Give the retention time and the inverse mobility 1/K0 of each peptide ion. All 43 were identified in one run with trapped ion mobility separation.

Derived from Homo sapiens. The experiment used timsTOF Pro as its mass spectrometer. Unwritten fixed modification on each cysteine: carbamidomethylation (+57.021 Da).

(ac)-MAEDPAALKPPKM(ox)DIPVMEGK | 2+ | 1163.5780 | 65.9 min | 1.298
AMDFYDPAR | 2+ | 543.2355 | 47.5 min | 0.855
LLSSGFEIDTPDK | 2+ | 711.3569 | 59.3 min | 1.000
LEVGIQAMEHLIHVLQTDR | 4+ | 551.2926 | 95.0 min | 0.867
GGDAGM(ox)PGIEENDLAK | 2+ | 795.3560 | 44.5 min | 1.015
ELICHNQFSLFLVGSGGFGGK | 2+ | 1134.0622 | 84.0 min | 1.263
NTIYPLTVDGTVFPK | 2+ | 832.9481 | 76.5 min | 1.127
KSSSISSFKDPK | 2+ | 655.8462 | 16.3 min | 0.960
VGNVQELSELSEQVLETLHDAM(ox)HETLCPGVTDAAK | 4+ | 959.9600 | 103.1 min | 1.068
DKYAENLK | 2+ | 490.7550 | 16.2 min | 0.842
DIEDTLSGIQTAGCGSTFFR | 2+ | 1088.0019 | 84.1 min | 1.217
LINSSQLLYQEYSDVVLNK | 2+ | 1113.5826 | 85.0 min | 1.255
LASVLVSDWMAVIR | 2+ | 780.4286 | 99.5 min | 1.027
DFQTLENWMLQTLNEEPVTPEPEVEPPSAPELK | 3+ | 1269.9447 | 109.9 min | 1.154
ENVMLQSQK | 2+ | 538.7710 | 24.7 min | 0.878
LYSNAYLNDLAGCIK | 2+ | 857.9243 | 72.6 min | 1.118
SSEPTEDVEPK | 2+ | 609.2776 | 24.5 min | 0.914
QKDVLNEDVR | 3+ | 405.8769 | 24.3 min | 0.761
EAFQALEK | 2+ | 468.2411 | 34.3 min | 0.816
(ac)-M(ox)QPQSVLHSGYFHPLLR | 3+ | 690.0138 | 66.5 min | 0.947
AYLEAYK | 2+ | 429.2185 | 31.4 min | 0.768
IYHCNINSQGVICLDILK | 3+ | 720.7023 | 70.5 min | 0.908
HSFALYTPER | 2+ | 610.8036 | 38.3 min | 0.925
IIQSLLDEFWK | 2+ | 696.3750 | 93.3 min | 0.988
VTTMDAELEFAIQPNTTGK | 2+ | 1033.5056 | 72.8 min | 1.200
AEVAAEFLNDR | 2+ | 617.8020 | 50.9 min | 0.932
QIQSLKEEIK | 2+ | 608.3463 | 29.5 min | 0.947
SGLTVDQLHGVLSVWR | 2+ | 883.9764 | 78.0 min | 1.141
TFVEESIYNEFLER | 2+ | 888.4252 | 82.4 min | 1.110
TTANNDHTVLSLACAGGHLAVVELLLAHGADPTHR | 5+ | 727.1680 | 88.5 min | 0.977
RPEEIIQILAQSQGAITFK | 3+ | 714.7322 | 85.0 min | 0.966
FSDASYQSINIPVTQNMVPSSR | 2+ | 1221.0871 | 72.5 min | 1.281
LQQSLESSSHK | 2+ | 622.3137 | 12.2 min | 0.919
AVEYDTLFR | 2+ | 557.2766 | 56.9 min | 0.894
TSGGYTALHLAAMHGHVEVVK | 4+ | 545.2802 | 45.3 min | 0.855
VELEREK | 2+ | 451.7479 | 19.8 min | 0.822
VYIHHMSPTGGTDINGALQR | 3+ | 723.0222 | 41.3 min | 0.903
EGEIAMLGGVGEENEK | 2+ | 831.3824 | 54.9 min | 1.071
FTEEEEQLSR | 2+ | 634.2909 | 31.9 min | 0.920
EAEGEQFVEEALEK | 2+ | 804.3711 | 65.3 min | 1.053
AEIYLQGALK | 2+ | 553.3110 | 51.0 min | 0.882
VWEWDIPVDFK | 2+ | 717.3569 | 91.0 min | 0.995
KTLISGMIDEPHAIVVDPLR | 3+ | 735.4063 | 72.5 min | 0.979